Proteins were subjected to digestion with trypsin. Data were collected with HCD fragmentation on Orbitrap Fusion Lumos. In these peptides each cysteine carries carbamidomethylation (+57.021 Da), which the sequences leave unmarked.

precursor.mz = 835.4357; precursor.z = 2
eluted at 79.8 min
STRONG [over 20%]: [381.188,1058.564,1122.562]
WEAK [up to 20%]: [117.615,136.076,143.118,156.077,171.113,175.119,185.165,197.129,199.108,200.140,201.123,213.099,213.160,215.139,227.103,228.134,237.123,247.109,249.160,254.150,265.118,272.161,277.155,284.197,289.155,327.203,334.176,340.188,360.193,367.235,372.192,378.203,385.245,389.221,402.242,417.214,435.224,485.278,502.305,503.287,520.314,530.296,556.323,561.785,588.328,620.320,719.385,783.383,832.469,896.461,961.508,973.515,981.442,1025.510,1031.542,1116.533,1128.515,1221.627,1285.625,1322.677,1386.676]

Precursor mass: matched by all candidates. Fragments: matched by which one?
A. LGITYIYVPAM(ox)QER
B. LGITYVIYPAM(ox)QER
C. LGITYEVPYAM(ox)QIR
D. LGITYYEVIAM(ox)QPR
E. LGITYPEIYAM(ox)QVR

Answer: E
The number of matched b and y ions is 8 for A, 8 for B, 8 for C, 8 for D and 13 for E.

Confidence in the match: 99%
Fragment assignments: [(136.076, "immonium Y"), (143.118, "a2"), (171.113, "b2"), (175.119, "y1"), (254.150, "internal-GIT-H2O"), (272.161, "internal-GIT"), (284.197, "b3"), (340.188, "internal-PEI"), (360.193, "internal-ITY-H2O"), (367.235, "b4-H2O"), (378.203, "internal-ITY"), (385.245, "b4"), (402.242, "y3"), (435.224, "internal-GITY"), (530.296, "b5-H2O"), (556.323, "y5-CH4SO"), (561.785, "y9 2+"), (620.320, "y5"), (719.385, "y6-CH4SO"), (783.383, "y6"), (832.469, "y7-CH4SO"), (896.461, "y7"), (961.508, "y8-CH4SO"), (1025.510, "y8"), (1058.564, "y9-CH4SO"), (1122.562, "y9"), (1221.627, "y10-CH4SO"), (1285.625, "y10"), (1322.677, "y11-CH4SO"), (1386.676, "y11")]